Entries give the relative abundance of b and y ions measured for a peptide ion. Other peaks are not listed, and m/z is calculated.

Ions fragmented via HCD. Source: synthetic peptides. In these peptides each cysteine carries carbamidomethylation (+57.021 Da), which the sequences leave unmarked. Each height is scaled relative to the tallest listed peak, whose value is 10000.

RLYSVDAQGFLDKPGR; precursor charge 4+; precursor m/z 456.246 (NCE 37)
165.100, 100 [y3++]
175.119, 1600 [y1]
232.140, 400 [y2]
270.192, 1200 [b2]
286.661, 200 [y5++]
329.193, 5498 [y3]
343.203, 1200 [y6++]
416.737, 600 [y7++]
433.256, 2100 [b3]
445.248, 1500 [y8++]
457.288, 10000 [y4]
509.277, 500 [y9++]
520.288, 7700 [b4]
544.796, 400 [y10++]
572.315, 3799 [y5]
602.309, 600 [y11++]
619.356, 1400 [b5]
685.399, 2300 [y6]
734.383, 2900 [b6]
805.420, 300 [b7]
832.468, 900 [y7]
889.489, 2700 [y8]
990.500, 200 [b9]
1017.548, 200 [y9]

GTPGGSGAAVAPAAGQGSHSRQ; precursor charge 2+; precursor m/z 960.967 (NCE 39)
147.076, 100 [y1]
159.076, 100 [b2]
256.129, 100 [b3]
303.178, 400 [y2]
313.151, 200 [b4]
370.172, 100 [b5]
390.210, 900 [y3]
527.268, 700 [y4]
548.268, 400 [y11++]
614.300, 400 [y5]
656.300, 200 [b9]
671.322, 900 [y6]
799.381, 400 [y7]
856.402, 1300 [y8]
927.439, 1000 [y9]
932.456, 300 [y21++]
998.476, 600 [y10]
1065.532, 100 [b14]
1095.529, 10000 [y11]
1166.566, 6001 [y12]
1265.635, 2400 [y13]
1336.672, 2200 [y14]
1407.709, 500 [y15]
1464.730, 900 [y16]
1551.762, 300 [y17]
1608.784, 200 [y18]
1665.805, 500 [y19]

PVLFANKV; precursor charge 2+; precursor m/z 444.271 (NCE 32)
118.086, 4900 [y1]
197.128, 3501 [b2]
246.181, 10000 [y2]
310.213, 900 [b3]
360.224, 600 [y3]
385.732, 3999 [b7++]
431.261, 700 [y4]
457.281, 400 [b4]
578.330, 1400 [y5]
691.414, 1899 [y6]
770.456, 1100 [b7]
790.482, 800 [y7]

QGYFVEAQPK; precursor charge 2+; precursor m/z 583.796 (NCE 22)
186.087, 1061 [b2]
244.166, 3181 [y2]
349.151, 2727 [b3]
372.224, 757 [y3]
409.724, 1212 [y7++]
443.261, 2273 [y4]
491.256, 757 [y8++]
496.219, 606 [b4]
572.304, 10000 [y5]
595.287, 303 [b5]
671.372, 4849 [y6]
724.330, 152 [b6]
795.367, 303 [b7]
818.441, 3789 [y7]
923.426, 454 [b8]
981.504, 1515 [y8]
1038.526, 1061 [y9]

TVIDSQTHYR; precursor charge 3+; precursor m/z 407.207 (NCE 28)
175.119, 1100 [y1]
201.123, 5498 [b2]
238.124, 200 [y3++]
288.648, 200 [y4++]
338.182, 2000 [y2]
352.677, 300 [y5++]
396.193, 5698 [y6++]
453.707, 7002 [y7++]
475.241, 2200 [y3]
510.249, 10000 [y8++]
559.783, 600 [y9++]
576.289, 4199 [y4]
704.347, 1400 [y5]
791.379, 4800 [y6]
906.406, 5400 [y7]